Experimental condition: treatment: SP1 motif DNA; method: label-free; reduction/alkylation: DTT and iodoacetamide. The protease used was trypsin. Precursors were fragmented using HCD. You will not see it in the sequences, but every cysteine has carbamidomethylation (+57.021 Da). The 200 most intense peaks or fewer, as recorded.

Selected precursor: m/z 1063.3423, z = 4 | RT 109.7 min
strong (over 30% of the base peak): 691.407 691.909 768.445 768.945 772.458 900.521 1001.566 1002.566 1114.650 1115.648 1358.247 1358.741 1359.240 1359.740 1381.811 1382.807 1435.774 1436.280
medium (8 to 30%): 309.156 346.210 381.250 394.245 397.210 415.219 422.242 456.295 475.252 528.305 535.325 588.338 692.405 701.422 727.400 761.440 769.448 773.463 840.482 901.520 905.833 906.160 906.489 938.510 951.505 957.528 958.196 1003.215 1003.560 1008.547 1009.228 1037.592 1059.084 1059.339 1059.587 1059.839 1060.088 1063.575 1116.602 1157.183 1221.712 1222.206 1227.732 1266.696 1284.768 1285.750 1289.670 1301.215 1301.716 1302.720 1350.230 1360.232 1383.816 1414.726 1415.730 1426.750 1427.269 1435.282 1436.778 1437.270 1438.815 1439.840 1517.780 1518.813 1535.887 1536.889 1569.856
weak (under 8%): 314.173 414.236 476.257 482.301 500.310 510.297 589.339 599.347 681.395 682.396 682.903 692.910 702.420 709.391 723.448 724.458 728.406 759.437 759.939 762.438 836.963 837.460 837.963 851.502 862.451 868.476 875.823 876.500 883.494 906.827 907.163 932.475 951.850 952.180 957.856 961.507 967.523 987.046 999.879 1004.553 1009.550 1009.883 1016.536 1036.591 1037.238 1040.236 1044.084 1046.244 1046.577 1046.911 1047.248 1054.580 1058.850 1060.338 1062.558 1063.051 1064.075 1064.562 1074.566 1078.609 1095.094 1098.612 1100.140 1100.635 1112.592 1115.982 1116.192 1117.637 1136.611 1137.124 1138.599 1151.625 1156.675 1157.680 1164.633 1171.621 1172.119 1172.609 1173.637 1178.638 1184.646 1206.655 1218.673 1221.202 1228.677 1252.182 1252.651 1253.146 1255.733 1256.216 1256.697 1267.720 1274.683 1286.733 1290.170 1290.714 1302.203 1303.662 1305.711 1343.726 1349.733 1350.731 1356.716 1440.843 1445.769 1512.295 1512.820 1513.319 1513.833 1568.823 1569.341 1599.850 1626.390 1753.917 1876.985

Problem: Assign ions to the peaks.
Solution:
346.210,y4
475.252,y5
588.338,y6
701.422,y7
772.458,y8
900.521,y9
1001.566,y10
1114.650,y11
1227.732,y12
1284.768,y13
1381.811,y14
691.407,y14^2
1438.815,y15
1535.887,y16
768.445,y16^2
1256.697,y24^2
314.173,b3
415.219,b4
528.305,b5
599.347,b6
727.400,b7
840.482,b8
987.046,b18^2
1100.140,b20^2
1156.675,b21^2
1221.202,b22^2
1301.215,b23^2
1358.247,b24^2
905.833,b24^3
1435.282,b26^2
1512.295,b28^2
1008.547,b28^3
1046.244,b29^3
883.494,y9-NH3
1267.720,y13-NH3
682.396,y14-H2O^2
759.437,y16-H2O^2
1074.566,y21-NH3^2
397.210,b4-H2O
510.297,b5-H2O
709.391,b7-H2O
1098.612,b10-H2O
1349.733,b24-NH3^2
1426.750,b26-NH3^2
500.310,a5
1058.850,prec-H2O^4
1059.084,prec-NH3^4
309.156,internal PGPG
381.250,internal PGIL
414.236,internal TLAQ
422.242,internal PGPGI
482.301,internal PGILT
535.325,internal PGPGIL
476.257,y5 isotope
589.339,y6 isotope
682.903,y14-H2O^2 isotope
691.909,y14^2 isotope
692.405,y14^2 2nd isotope
692.910,y14^2 3rd isotope
702.420,y7 isotope
728.406,b7 isotope
759.939,y16-H2O^2 isotope
768.945,y16^2 isotope
769.448,y16^2 2nd isotope
773.463,y8 isotope
901.520,y9 isotope
906.160,b24^3 isotope
906.489,b24^3 2nd isotope
906.827,b24^3 3rd isotope
1002.566,y10 isotope
1046.577,b29^3 isotope
1046.911,b29^3 2nd isotope
1047.248,b29^3 3rd isotope
1059.339,prec-NH3^4 isotope
1059.587,prec-NH3^4 2nd isotope
1059.839,prec-NH3^4 3rd isotope
1100.635,b20^2 isotope
1115.648,y11 isotope
1157.183,b21^2 isotope
1157.680,b21^2 2nd isotope
1221.712,b22^2 isotope
1222.206,b22^2 2nd isotope
1301.716,b23^2 isotope
1350.230,b24-NH3^2 isotope
1350.731,b24-NH3^2 2nd isotope
1358.741,b24^2 isotope
1359.240,b24^2 2nd isotope
1359.740,b24^2 3rd isotope
1382.807,y14 isotope
1383.816,y14 2nd isotope
1435.774,b26^2 isotope
1436.280,b26^2 2nd isotope
1436.778,b26^2 3rd isotope
1536.889,y16 isotope

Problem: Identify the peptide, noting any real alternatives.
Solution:
* LAETLAQIYLGKPSRPPHLLLECNPGPGILTQALLEAGAK (confidence 99%)

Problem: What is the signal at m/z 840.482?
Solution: You are looking at b8 at m/z 840.482, which corresponds to the first 8 residues (LAETLAQI), charge 1+.

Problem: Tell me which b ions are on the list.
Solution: b3, b4, b5, b6, b7, b8, b18, b20, b21, b22, b23, b24, b26, b28 and b29.

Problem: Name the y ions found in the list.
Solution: y4, y5, y6, y7, y8, y9, y10, y11, y12, y13, y14, y15, y16 and y24.